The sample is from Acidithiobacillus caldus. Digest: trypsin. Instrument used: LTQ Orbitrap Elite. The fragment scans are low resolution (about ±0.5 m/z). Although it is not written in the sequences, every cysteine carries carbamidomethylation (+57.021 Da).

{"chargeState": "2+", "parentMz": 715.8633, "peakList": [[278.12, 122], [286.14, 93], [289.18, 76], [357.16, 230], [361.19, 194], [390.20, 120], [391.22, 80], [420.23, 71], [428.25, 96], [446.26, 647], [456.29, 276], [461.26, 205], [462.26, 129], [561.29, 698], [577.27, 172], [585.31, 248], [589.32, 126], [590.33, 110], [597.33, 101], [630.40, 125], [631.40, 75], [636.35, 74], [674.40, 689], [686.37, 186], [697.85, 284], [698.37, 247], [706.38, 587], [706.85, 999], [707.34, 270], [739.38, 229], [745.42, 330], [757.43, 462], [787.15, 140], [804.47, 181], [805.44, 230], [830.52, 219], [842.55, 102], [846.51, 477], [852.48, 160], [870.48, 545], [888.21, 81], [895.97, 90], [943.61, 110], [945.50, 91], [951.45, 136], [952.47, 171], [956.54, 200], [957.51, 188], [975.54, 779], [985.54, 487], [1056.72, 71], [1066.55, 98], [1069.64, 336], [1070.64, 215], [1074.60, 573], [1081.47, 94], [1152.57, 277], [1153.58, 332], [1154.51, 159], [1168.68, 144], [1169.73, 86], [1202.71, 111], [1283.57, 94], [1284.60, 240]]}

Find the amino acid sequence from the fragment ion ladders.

In neutral form, the 2+ precursor at m/z 715.8633 has a mass of 1429.712 Da.

y series, C-terminal residue first, counted from water plus a proton (19.018):
y2 278.12: +259.10 = a mass that would fit C(+57.02) + V, or K/Q + M
y4 446.26: +168.14 = a mass that would fit A + P
y5 561.29: +115.03 = D
y6 674.40: +113.11 = L/I
y7 745.42: +71.02 = A
y8 846.51: +101.09 = T
y9 975.54: +129.03 = E
y10 1074.60: +99.06 = V
y ion 1202.71: +128.11 = a mass that would fit K/Q, or A + G
Delta (MH+ - last y): 228.01 = a mass that would fit D + L/I, or E + V, or M + P, or N + N

b series, read from the N-terminus, beginning at a proton (1.007):
b ion 286.14: +285.13 = a mass that would fit E + R, or V + W
b ion 357.16: +71.02 = A
b ion 456.29: +99.13 = V
b ion 585.31: +129.02 = E
b ion 686.37: +101.06 = T
b ion 757.43: +71.06 = A
b ion 870.48: +113.05 = L/I
b ion 985.54: +115.06 = D
b ion 1153.58: +168.04 = a mass that would fit A + P
b ion 1284.60: +131.02 = M
Remaining mass between the last b ion and MH+ - H2O: 128.11 = K/Q

Joining the ladders at b 286.14 and y 1202.71: 57.12 = G

That gives [228.01]GAVETALD[168.04]M(K/Q); these steps do not settle the rest. L = Leu or Ile.

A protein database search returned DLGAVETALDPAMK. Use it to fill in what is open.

- DL: calculated 228.111, observed 228.01
- PA: calculated 168.090, observed 168.04
The peptide's calculated mass is 1429.712 Da.

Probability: 99%
Peak annotations:
| m/z | ion |
|---|---|
| 278.12 | y2 |
| 286.14 | b3 |
| 357.16 | b4 |
| 428.25 | a5 or y4-H2O |
| 446.26 | y4 |
| 456.29 | b5 |
| 561.29 | y5 |
| 585.31 | b6 |
| 674.40 | y6 |
| 686.37 | b7 |
| 706.85 | prec-H2O²⁺ |
| 739.38 | b8-H2O |
| 745.42 | y7 |
| 757.43 | b8 |
| 846.51 | y8 |
| 852.48 | b9-H2O |
| 870.48 | b9 |
| 975.54 | y9 |
| 985.54 | b10 |
| 1056.72 | y10-H2O |
| 1074.60 | y10 |
| 1153.58 | b12 |
| 1154.51 | b12 M+1 |
| 1202.71 | y12 |
| 1284.60 | b13 |